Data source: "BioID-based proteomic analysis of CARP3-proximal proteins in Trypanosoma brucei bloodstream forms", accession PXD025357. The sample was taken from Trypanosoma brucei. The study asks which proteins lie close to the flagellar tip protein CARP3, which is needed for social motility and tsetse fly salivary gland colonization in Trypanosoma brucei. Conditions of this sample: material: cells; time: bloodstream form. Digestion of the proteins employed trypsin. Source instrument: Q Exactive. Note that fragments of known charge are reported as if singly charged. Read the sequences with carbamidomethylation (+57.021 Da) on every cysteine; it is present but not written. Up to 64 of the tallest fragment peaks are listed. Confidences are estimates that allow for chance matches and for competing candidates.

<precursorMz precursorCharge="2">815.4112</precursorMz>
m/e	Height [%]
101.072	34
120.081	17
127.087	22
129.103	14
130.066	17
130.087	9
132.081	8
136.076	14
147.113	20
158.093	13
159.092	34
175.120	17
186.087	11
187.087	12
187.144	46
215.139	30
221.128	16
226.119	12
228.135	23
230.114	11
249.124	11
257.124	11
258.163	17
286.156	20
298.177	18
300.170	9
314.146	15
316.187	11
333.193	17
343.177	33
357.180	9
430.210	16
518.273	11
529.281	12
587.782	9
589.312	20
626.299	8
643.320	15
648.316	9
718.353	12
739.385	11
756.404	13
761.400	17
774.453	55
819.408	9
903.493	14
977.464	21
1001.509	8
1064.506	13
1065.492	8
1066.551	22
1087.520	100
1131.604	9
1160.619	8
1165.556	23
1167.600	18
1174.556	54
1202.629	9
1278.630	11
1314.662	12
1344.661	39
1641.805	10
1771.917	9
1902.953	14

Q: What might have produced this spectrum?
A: VWGLSPNDLCEIAR
Confidence: 0.90

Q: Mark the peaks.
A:
158.093: y1-NH3
159.092: imm W
175.120: y1
258.163: a2
286.156: b2
298.177: int LSP
343.177: b3
587.782: y10++
648.316: y5
761.400: y6
1087.520: y9
1174.556: y10
1344.661: y12

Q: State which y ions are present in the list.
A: y1, y5, y6, y9, y10 and y12.

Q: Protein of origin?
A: AMP deaminase (Tb09.211.1320, Q38E23), residues 1189 to 1202.

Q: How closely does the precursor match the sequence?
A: Since the calculated m/z is 815.4063, the error works out to +6.0 ppm.

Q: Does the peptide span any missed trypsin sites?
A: None were missed.